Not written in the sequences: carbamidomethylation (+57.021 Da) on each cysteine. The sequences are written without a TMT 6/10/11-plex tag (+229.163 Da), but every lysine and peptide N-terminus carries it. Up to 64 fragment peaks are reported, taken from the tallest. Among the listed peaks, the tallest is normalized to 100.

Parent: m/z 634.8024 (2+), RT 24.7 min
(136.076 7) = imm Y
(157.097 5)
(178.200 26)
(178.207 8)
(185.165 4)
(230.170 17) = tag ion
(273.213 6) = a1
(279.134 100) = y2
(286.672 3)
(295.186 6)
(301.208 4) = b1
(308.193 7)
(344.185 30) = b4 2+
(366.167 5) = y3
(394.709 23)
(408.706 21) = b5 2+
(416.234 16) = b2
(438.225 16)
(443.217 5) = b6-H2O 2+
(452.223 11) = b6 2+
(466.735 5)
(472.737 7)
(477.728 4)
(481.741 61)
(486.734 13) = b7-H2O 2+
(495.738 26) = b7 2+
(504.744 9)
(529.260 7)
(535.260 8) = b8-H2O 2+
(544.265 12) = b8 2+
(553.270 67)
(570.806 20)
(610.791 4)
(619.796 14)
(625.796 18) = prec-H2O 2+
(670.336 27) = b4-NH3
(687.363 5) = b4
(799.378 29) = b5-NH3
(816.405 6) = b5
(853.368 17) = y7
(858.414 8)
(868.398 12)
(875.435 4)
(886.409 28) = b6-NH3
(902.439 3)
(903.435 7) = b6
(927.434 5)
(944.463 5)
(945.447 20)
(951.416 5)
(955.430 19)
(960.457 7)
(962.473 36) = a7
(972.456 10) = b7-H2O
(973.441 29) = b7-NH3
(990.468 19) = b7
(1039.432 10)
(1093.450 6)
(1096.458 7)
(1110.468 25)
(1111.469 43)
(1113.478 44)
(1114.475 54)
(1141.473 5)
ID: ADRDESSPY
Confidence: 0.99
Molecular formula: C50[13C]4H82N13[15N]O21 | Calculated mass: 1267.5883 Da | Error: +1.5 ppm | Explained intensity: 47% | Bond coverage: 7 of 8 | Source protein: Small ribosomal subunit protein uS11 (Rps14, P62264) | Protein positions: 64-72 | Order not fixed by the main ion series: R3-D4

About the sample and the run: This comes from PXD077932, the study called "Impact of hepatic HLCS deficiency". The sample was obtained from Mus musculus. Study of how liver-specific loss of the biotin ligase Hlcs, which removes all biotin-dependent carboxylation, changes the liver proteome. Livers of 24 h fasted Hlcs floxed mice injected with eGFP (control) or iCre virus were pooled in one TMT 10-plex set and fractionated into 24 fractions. Sample details: run type: fraction series; material: liver; genotype: Hlcs floxed; time: 24 h fasted; tmt mix: eGFP-injected control and iCre-injected Hlcs liver knockout; fraction: 20. Cleavage enzyme: trypsin. Peptides were fragmented with HCD and the spectra were recorded on Orbitrap Fusion Lumos.